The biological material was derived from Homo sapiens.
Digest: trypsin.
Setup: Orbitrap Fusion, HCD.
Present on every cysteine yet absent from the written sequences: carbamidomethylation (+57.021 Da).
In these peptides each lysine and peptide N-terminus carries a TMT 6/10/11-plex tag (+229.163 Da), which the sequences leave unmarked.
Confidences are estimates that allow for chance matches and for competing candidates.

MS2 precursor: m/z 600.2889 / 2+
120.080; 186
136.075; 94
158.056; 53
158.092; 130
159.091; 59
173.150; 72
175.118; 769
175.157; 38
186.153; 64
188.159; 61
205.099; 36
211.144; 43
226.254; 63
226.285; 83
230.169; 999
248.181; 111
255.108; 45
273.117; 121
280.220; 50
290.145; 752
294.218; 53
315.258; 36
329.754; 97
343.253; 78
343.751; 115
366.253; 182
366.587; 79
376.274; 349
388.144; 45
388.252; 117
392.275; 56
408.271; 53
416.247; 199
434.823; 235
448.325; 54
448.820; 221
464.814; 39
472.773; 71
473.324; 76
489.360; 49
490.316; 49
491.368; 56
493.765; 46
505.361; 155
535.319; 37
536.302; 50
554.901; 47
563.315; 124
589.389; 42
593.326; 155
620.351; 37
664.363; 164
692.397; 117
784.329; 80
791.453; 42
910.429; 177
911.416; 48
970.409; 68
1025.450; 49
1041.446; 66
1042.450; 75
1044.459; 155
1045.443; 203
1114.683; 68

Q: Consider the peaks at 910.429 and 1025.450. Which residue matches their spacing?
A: It works out to 115.021, which fits aspartate (D) (residue mass 115.027).

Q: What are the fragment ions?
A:
Imm-F 120.080
y1-NH3+ 158.092
Imm-W 159.091
y1+ 175.118
intact tag 230.169
y2-NH3+ 273.117
y2+ 290.145
y3-NH3+ 388.144
a1+ 388.252
b1+ 416.247
a2+ 535.319
b2+ 563.315
b3+ 664.363
y6+ 784.329
b5+ 910.429
b6+ 1025.450

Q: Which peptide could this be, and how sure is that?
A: {"WFTMDDR": "very strong, 98%"}

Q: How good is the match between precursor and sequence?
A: The theoretical value, m/z 600.2895, yields a relative error of -0.9 ppm.